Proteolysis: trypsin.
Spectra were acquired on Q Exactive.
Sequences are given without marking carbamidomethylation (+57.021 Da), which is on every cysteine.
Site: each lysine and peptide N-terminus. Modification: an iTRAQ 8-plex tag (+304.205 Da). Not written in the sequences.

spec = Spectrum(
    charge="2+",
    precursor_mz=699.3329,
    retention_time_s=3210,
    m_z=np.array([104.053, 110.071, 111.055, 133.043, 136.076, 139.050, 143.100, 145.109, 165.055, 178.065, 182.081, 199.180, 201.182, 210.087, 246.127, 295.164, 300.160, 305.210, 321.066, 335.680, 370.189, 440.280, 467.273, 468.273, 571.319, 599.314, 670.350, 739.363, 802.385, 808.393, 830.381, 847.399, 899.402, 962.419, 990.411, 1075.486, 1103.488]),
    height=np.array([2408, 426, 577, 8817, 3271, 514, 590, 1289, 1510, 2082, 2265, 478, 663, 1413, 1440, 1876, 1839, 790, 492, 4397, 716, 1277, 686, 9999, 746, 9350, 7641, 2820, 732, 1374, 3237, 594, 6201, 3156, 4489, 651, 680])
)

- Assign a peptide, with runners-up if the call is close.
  {"YMACCLLY": "almost certain, 99%"}

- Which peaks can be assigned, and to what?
  182.081: y1+
295.164: y2+
468.273: b1+
599.314: b2+
670.350: b3+
830.381: b4+
990.411: b5+
1103.488: b6+
440.280: a1+
571.319: a2+
802.385: a4+
962.419: a5+
321.066: int CC
104.053: Imm-M
133.043: Imm-C(cam)
136.076: Imm-Y
305.210: cleaved tag

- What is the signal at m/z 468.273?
  The peak at m/z 468.273 is the ion b1+, which here means the first residue (Y), charge 1+.